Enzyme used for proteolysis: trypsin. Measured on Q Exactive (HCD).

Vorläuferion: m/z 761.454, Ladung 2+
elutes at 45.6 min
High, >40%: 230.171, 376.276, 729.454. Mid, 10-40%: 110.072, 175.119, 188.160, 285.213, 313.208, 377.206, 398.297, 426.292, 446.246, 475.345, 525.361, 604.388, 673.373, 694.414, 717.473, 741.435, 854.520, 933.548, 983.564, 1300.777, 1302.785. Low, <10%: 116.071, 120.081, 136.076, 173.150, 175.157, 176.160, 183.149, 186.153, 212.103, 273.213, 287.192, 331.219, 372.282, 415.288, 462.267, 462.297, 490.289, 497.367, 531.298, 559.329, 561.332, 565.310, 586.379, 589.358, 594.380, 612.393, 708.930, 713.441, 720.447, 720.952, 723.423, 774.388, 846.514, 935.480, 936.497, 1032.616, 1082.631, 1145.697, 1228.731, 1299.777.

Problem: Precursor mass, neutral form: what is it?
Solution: With 1.00728 as the proton mass, (m/z − 1.00728) × 2 = 1520.893 Da.

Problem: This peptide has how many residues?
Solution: 9 residues in total.

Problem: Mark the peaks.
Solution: 376.276 (y1 +K(+229.16)) | 475.345 (y2 +V) | 604.388 (y3 +E) | 717.473 (y4 +I) | 846.514 (y5 +E) | 933.548 (y6 +S) | 1032.616 (y7 +V) | 1145.697 (y8 +L) | 377.206 (b1 +(+229.16)-M(+15.99)) | 490.289 (b2 +L) | 589.358 (b3 +V) | 586.379 (y3-H2O) | 426.292 (b2-CH4SO) | 525.361 (b3-CH4SO) | 612.393 (b4-CH4SO) | 741.435 (b5-CH4SO) | 854.520 (b6-CH4SO) | 983.564 (b7-CH4SO) | 1082.631 (b8-CH4SO) | 462.297 (a2) | 729.454 (precursor-CH4SO^2) | 230.171 (whole tag)

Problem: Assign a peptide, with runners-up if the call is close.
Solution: (+229.16)-M(+15.99)LVSEIEVK(+229.16)
Confidence: 99%
Not ruled out: none found

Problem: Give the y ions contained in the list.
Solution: y1, y2, y3, y4, y5, y6, y7 and y8.